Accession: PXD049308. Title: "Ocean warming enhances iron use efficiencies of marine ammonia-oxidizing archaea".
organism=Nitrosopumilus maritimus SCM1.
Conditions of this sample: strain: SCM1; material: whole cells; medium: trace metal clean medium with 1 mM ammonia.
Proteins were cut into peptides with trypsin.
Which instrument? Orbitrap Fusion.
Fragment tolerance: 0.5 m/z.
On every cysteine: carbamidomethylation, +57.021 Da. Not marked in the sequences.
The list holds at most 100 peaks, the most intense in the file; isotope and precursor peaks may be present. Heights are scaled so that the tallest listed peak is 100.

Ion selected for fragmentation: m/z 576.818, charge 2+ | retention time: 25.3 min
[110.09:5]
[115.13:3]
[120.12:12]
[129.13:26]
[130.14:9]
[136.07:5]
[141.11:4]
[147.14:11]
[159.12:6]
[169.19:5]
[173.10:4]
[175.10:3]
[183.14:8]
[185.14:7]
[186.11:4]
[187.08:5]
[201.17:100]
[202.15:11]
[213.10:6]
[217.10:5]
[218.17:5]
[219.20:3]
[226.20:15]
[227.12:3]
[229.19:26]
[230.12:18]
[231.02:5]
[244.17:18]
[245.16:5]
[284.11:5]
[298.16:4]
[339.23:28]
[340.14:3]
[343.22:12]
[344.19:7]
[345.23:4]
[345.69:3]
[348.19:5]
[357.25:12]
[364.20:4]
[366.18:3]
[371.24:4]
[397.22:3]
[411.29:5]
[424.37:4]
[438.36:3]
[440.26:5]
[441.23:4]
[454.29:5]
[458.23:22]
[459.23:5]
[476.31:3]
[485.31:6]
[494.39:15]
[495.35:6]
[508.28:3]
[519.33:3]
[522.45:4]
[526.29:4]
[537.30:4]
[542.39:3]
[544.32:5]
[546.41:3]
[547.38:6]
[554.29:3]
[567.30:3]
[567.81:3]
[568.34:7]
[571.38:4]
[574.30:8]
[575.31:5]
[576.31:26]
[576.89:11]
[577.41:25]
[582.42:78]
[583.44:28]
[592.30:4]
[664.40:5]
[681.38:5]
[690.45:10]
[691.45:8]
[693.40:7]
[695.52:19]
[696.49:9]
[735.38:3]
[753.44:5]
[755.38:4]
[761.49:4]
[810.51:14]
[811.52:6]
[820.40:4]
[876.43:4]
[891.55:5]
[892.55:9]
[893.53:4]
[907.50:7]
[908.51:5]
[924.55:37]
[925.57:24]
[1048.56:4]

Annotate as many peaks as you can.
m/z 147.14: y1
m/z 244.17: y2
m/z 357.25: y3
m/z 485.31: y4
m/z 582.42: y5
m/z 695.52: y6
m/z 810.51: y7
m/z 924.55: y8
m/z 229.19: b2
m/z 343.22: b3
m/z 458.23: b4
m/z 571.38: b5
m/z 129.13: y1-H2O
m/z 226.20: y2-H2O
m/z 339.23: y3-H2O
m/z 907.50: y8-NH3
m/z 440.26: b4-H2O
m/z 554.29: b5-NH3
m/z 891.55: b8-H2O
m/z 892.55: b8-NH3
m/z 201.17: a2
m/z 459.23: b4 iso1
m/z 583.44: y5 iso1
m/z 696.49: y6 iso1
m/z 811.52: y7 iso1
m/z 893.53: b8-NH3 iso1
m/z 908.51: y8-NH3 iso1
m/z 925.57: y8 iso1

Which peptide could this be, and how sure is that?
DINDIPQLPK [99%]